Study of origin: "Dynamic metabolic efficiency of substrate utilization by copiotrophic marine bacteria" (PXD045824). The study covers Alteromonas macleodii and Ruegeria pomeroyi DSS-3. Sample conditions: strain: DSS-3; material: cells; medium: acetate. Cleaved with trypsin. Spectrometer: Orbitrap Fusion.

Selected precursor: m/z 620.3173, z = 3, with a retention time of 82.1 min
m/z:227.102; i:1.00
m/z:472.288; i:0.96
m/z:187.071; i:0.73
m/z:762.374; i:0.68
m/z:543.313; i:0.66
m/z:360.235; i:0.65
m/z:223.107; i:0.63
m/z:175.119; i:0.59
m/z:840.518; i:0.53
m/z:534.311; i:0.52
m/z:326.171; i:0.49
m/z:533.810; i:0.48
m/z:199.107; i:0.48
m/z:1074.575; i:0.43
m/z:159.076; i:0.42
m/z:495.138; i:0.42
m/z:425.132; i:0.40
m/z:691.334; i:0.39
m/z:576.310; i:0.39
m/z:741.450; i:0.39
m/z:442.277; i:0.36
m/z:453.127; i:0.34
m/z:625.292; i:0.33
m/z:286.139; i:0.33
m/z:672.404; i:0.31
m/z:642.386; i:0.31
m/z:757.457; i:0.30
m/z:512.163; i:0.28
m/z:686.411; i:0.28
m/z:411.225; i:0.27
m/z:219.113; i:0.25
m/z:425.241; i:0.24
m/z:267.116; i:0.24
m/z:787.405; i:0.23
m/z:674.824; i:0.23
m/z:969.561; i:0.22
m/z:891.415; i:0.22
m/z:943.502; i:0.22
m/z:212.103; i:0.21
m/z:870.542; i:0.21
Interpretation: GEVAGYAHSTDVSIPSLR (0.90)
PTMs: none
Chemical formula: C80H127N23O28
Theoretical neutral mass: 1857.9221 Da
Share of listed intensity explained: 24%
Backbone bonds with an ion: 6 of 17
Species: Ruegeria pomeroyi
Precursor neutral mass: 1857.930 Da
Residues whose order the peaks leave open: G1-E2, A4-H8, S9-V12, S13-I14, P15-L17
Assigned peaks: [(159.08, "a2"), (175.12, "y1"), (187.07, "b2"), (286.14, "b3"), (472.29, "y4"), (672.40, "y6"), (787.41, "y15++"), (1074.58, "y10")]
Likely co-fragmented peptide: TAPEVVVPDALK (2+), giving y5 543.31, y6 642.39, y7 741.45, y8 840.52, y9 969.56